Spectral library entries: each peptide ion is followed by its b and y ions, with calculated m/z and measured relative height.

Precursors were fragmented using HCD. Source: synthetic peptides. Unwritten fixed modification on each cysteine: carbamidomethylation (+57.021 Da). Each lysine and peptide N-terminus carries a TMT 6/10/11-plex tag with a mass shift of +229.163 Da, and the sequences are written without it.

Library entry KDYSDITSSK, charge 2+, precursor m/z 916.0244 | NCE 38
> 376.276 50 [y1]
> 463.308 38 [y2]
> 534.292 19 [b5^2]
> 550.340 38 [y3]
> 587.428 42 [b1]
> 651.387 38 [y4]
> 702.455 100 [b2]
> 764.472 65 [y5]
> 865.518 12 [b3]
> 879.498 12 [y6]
> 952.550 12 [b4]
> 966.531 15 [y7]
> 1067.577 96 [b5]
> 1129.594 38 [y8]
> 1180.661 19 [b6]
> 1244.621 19 [y9]
> 1281.709 12 [b7]
> 1368.741 4 [b8]
> 1455.773 4 [b9]

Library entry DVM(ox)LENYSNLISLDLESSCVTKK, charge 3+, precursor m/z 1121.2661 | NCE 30
> 345.197 23 [b1]
> 376.276 58 [y1]
> 417.794 14 [y3^2]
> 444.266 23 [b2]
> 590.860 12 [y6^2]
> 591.301 14 [b3]
> 634.376 47 [y7^2]
> 698.897 14 [y8^2]
> 704.385 21 [b4]
> 733.534 14 [y2]
> 755.439 100 [y9^2]
> 812.953 19 [y10^2]
> 833.428 28 [b5]
> 834.581 30 [y3]
> 869.495 19 [y11^2]
> 913.011 47 [y12^2]
> 933.650 12 [y4]
> 947.471 26 [b6]
> 969.553 21 [y13^2]
> 1026.095 16 [y14^2]
> 1083.116 16 [y15^2]
> 1110.534 23 [b7]
> 1126.632 23 [y16^2]
> 1180.712 26 [y6]
> 1265.185 26 [y18^2]
> 1267.744 44 [y7]
> 1311.609 30 [b9]
> 1329.707 12 [y19^2]
> 1396.787 33 [y8]
> 1424.693 26 [b10]
> 1509.871 21 [y9]
> 1624.898 26 [y10]
> 1825.014 23 [y12]

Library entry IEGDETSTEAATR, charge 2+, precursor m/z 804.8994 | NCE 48
> 175.119 100 [y1]
> 276.167 19 [y2]
> 343.254 54 [b1]
> 347.204 14 [y3]
> 418.241 63 [y4]
> 472.297 34 [b2]
> 529.318 13 [b3]
> 547.283 7 [y5]
> 644.345 88 [b4]
> 648.331 7 [y6]
> 735.363 8 [y7]
> 773.388 44 [b5]
> 836.411 12 [y8]
> 874.436 14 [b6]
> 961.468 8 [b7]
> 965.453 18 [y9]
> 1062.515 5 [b8]
> 1137.502 7 [y11]
> 1191.558 5 [b9]
> 1266.544 4 [y12]

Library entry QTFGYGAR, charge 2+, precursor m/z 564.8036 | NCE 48
> 175.119 100 [y1]
> 246.156 8 [y2]
> 303.178 12 [y3]
> 358.229 63 [b1]
> 459.276 50 [b2]
> 466.241 7 [y4]
> 523.262 14 [y5]
> 606.345 27 [b3]
> 663.366 68 [b4]
> 670.331 13 [y6]
> 771.378 15 [y7]
> 826.430 8 [b5]
> 883.451 13 [b6]

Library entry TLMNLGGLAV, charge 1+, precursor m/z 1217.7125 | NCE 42
> 331.218 100 [b1]
> 444.302 75 [b2]
> 575.342 40 [b3]
> 643.377 1 [y7]
> 689.385 41 [b4]
> 802.469 5 [b5]
> 859.491 9 [b6]
> 916.512 6 [b7]

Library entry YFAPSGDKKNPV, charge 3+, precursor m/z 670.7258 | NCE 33
> 215.139 10 [y2]
> 393.234 29 [b1]
> 522.352 100 [y5^2]
> 540.302 19 [b2]
> 608.377 5 [y7^2]
> 611.339 29 [b3]
> 662.869 5 [b8^2]
> 700.419 48 [y9^2]
> 735.938 19 [y10^2]
> 809.472 24 [y11^2]
> 967.472 19 [b7]

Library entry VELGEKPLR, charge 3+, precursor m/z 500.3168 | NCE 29
> 175.119 30 [y1]
> 329.239 8 [b1]
> 371.760 52 [y4^2]
> 385.256 9 [y3]
> 436.282 2 [y5^2]
> 458.281 19 [b2]
> 464.793 5 [y6^2]
> 521.335 48 [y7^2]
> 557.847 100 [b6^2]
> 571.365 5 [b3]
> 585.856 18 [y8^2]
> 606.374 5 [b7^2]
> 628.387 4 [b4]
> 662.916 65 [b8^2]
> 757.429 18 [b5]

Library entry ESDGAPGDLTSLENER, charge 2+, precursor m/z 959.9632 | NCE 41
> 175.119 65 [y1]
> 304.162 11 [y2]
> 359.213 49 [b1]
> 418.204 32 [y3]
> 446.245 18 [b2]
> 547.247 8 [y4]
> 561.272 100 [b3]
> 618.293 65 [b4]
> 660.331 9 [y5]
> 689.330 77 [b5]
> 747.363 10 [y6]
> 786.383 3 [b6]
> 843.405 4 [b7]
> 848.411 7 [y7]
> 958.432 39 [b8]
> 961.495 43 [y8]
> 1071.516 4 [b9]
> 1076.522 2 [y9]
> 1133.543 3 [y10]
> 1172.563 1 [b10]
> 1230.596 14 [y11]
> 1259.595 1 [b11]
> 1301.633 2 [y12]
> 1358.655 19 [y13]
> 1473.682 1 [y14]
> 1560.714 2 [y15]

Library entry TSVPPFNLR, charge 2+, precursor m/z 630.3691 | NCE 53
> 175.119 62 [y1]
> 288.203 13 [y2]
> 331.218 41 [b1]
> 402.246 5 [y3]
> 418.250 98 [b2]
> 465.264 2 [y8^2]
> 517.318 100 [b3]
> 549.314 2 [y4]
> 614.371 2 [b4]
> 646.367 7 [y5]
> 743.420 12 [y6]
> 842.488 1 [y7]
> 929.520 1 [y8]